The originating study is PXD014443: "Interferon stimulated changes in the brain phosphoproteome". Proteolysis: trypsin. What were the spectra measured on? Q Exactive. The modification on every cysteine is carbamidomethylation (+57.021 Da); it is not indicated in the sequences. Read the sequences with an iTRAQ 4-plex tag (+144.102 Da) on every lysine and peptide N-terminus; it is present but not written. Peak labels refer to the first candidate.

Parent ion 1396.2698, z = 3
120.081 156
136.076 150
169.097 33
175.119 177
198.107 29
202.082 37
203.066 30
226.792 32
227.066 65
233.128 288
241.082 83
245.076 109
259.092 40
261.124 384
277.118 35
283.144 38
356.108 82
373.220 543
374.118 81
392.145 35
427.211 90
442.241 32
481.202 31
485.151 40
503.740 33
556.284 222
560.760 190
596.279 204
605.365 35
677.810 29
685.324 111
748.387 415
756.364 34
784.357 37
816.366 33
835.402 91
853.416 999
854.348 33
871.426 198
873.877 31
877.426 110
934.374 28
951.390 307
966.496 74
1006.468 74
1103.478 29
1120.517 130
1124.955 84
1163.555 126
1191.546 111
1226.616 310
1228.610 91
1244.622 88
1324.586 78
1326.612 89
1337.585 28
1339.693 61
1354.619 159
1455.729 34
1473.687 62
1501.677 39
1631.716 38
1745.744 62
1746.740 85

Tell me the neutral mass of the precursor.
(m/z − 1.00728) × 3 = 4185.788 Da.

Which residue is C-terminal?
Arginine, symbol R.

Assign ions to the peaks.
175.12 -> y1; 373.22 -> y3; 854.35 -> y7; 951.39 -> y8; 1324.59 -> y11; 748.39 -> b5; 877.43 -> b6; 1006.47 -> b7; 503.74 -> b7^2; 1120.52 -> b8; 560.76 -> b8^2; 1191.55 -> b9; 596.28 -> b9^2; 1354.62 -> b10; 677.81 -> b10^2; 1501.68 -> b11; 1745.74 -> b13; 442.24 -> y4-98; 556.28 -> y5-98; 685.32 -> y6-98; 756.36 -> y7-98; 853.42 -> y8-98; 934.37 -> y8-17; 427.21 -> y8-98^2; 966.50 -> y9-98; 1226.62 -> y11-98; 1339.69 -> y12-98; 1103.48 -> b8-17; 1337.59 -> b10-17; 1163.56 -> a9; 1326.61 -> a10; 1473.69 -> a11; 169.10 -> PA internal; 202.08 -> SN internal; 203.07 -> DS internal; 227.07 -> DE-18 internal; 233.13 -> PY-28 internal; 241.08 -> EE-18 internal; 245.08 -> DE internal; 259.09 -> EE internal; 261.12 -> PY internal; 277.12 -> FE internal; 356.11 -> DEE-18 internal; 374.12 -> DEE internal; 392.15 -> FDE internal; 120.08 -> immonium F; 136.08 -> immonium Y; 1746.74 -> b13 iso1

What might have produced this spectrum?
RANFDEENAYFEDEEEDSSNVDLPYIPAENS(+79.97)PTR, probability 0.98

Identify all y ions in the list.
y1, y3, y7, y8 and y11.

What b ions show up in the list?
b5, b6, b7, b8, b9, b10, b11 and b13.

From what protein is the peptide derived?
ATP-dependent RNA helicase DDX42 (Ddx42, Q810A7), residues 66 to 99.

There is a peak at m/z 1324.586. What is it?
Ion: y11. m/z: 1324.586. Corresponds to the last 11 residues (PYIPAENSPTR), charge 1+.